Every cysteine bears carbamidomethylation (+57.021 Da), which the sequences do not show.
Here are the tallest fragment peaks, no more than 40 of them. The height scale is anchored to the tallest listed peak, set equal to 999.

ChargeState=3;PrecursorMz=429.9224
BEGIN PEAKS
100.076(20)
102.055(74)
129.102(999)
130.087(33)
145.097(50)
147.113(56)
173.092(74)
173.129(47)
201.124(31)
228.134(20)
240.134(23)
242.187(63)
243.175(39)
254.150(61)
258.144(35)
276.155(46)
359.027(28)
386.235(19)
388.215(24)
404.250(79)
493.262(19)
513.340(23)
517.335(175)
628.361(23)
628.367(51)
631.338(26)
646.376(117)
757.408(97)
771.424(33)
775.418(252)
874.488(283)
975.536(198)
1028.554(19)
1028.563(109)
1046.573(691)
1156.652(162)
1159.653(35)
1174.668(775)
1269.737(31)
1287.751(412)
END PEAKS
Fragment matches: y1+ +K = 147.113, y2+ +E = 276.155, y3+ +K = 404.250, y4+ +L = 517.335, y5+ +E = 646.376, y6+ +E = 775.418, y6++ = 388.215, y7+ +V = 874.488, y8+ +T = 975.536, y9+ +A = 1046.573, y10+ +K = 1174.668, b2+ +IK = 242.187, b5+ +ATV = 513.340, b7+ +EE = 771.424, y1-H2O+ = 129.102, y1-NH3+ = 130.087, y2-H2O+ = 258.144, y5-H2O+ = 628.367, y6-H2O+ = 757.408, y9-H2O+ = 1028.563, y10-H2O+ = 1156.652, precursor+ = 1287.751, int. AT-CO = 145.097, int. AT = 173.092, int. TV-CO = 173.129, int. TV = 201.124, immonium E = 102.055
Best hit: IKATVEELKEK
Conf.: 99%
Could also be: -
Share of listed intensity explained: 93% | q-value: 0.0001 | Source protein: Luc7-like protein 3 (LUC7L3, O95232) | Position in protein: 223-233 | Species: Homo sapiens | Observed mass: 1286.745 Da | Stretches of unproven order: none

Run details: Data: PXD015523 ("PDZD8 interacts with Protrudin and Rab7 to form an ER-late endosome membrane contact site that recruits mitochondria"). The sample under study is from Homo sapiens. Proteins were digested with trypsin. Spectra from Q Exactive Plus. Where isotope peaks gave a fragment's charge, it was converted to its singly charged m/z.